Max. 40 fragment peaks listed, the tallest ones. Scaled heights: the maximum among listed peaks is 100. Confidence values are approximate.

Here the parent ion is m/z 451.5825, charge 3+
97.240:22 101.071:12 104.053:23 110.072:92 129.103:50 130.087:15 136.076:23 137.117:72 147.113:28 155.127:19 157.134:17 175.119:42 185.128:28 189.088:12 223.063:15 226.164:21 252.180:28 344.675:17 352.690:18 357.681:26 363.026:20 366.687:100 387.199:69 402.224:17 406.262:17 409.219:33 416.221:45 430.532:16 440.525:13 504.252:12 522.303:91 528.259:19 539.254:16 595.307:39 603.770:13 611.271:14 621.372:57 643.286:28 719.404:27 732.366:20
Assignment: R(+10.01)EPTTHVLHSR(+10.01) (99%)
Modifications: a heavy SILAC label on R1 and a heavy SILAC label on R11
Elemental formula: C44[13C]12H93N13[15N]8O17
Theoretical neutral mass: 1351.7224 Da
Intensity explained: 43%
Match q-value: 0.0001
Source protein: Dynactin subunit 4 (DCTN4-p62, Q7K130)
Residues the ladder does not order: R1-T5, H9-S10
Annotated peaks: 110.072 [immonium H]; 185.128 [y1]; 357.681 [b6-H2O^2+]; 366.687 [b6^2+]; 409.219 [y3]; 416.221 [b7^2+]; 522.303 [y4]; 595.307 [b5]; 621.372 [y5]; 732.366 [b6]

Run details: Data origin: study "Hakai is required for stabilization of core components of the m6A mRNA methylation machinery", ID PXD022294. Sample origin: Drosophila melanogaster. Experimental condition: strain: S2R+; material: cells; silac mix: Hakai knockdown (heavy) vs lacZ control knockdown (light), forward. Proteolysis was carried out with trypsin. Spectra were acquired by HCD fragmentation; the instrument was Q Exactive Plus.